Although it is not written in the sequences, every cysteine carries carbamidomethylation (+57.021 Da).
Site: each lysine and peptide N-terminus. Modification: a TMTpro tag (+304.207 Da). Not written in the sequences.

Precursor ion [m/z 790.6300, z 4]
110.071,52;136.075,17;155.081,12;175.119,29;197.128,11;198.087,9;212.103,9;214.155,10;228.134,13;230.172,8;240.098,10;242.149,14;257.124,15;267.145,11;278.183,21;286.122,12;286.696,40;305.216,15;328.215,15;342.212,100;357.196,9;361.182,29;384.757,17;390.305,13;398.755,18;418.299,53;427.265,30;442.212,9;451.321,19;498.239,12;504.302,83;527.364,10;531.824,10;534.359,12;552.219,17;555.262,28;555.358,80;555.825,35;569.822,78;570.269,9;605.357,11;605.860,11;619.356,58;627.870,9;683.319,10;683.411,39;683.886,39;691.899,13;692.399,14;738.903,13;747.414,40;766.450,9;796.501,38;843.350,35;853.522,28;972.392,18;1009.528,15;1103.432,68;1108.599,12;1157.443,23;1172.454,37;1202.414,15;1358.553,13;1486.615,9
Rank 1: unassigned
Observed mass: 3158.491 Da

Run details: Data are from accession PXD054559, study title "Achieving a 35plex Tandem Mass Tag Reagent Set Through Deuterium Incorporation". Organism of origin: Homo sapiens. Sample conditions: material: cells. The protease here was trypsin. Fragmentation method: HCD.